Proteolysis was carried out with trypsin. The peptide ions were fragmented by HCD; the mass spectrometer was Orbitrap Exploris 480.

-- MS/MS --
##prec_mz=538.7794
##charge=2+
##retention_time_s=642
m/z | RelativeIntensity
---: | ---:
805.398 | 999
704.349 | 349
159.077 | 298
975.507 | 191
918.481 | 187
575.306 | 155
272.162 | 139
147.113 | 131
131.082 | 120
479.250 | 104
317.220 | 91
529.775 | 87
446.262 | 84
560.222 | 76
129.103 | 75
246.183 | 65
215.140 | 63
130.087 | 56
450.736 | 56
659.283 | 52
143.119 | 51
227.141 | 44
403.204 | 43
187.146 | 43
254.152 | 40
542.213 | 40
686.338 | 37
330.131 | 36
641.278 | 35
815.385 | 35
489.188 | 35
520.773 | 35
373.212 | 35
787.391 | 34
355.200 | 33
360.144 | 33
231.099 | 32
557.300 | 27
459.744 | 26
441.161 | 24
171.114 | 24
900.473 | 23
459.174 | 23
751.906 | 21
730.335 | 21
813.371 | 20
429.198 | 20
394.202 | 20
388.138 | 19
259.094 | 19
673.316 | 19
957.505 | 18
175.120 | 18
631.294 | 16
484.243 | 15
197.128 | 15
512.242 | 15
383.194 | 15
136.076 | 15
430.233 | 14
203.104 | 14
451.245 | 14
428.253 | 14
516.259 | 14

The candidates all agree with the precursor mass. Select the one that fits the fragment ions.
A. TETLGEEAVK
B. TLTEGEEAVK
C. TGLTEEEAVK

Result: C, TGLTEEEAVK.

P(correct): 0.99
Marked peaks:
m/z 147.113: y1
m/z 246.183: y2
m/z 317.220: y3
m/z 446.262: y4
m/z 575.306: y5
m/z 704.349: y6
m/z 805.398: y7
m/z 403.204: y7++
m/z 918.481: y8
m/z 459.744: y8++
m/z 975.507: y9
m/z 159.077: b2
m/z 272.162: b3
m/z 373.212: b4
m/z 631.294: b6
m/z 129.103: y1-H2O
m/z 130.087: y1-NH3
m/z 428.253: y4-H2O
m/z 557.300: y5-H2O
m/z 686.338: y6-H2O
m/z 787.391: y7-H2O
m/z 394.202: y7-H2O++
m/z 900.473: y8-H2O
m/z 450.736: y8-H2O++
m/z 957.505: y9-H2O
m/z 479.250: y9-H2O++
m/z 254.152: b3-H2O
m/z 355.200: b4-H2O
m/z 484.243: b5-H2O
m/z 813.371: b8-H2O
m/z 131.082: a2
m/z 529.775: p-H2O++
m/z 143.119: int(GL-CO)
m/z 171.114: int(GL)
m/z 187.146: int(LT-CO)
m/z 197.128: int(LT-H2O)
m/z 203.104: int(TE-CO)
m/z 215.140: int(LT)
m/z 231.099: int(TE)
m/z 259.094: int(EE)
m/z 330.131: int(EEA)
m/z 360.144: int(TEE)
m/z 388.138: int(EEE)
m/z 429.198: int(EEAV)
m/z 459.174: int(EEEA)
m/z 489.188: int(TEEE)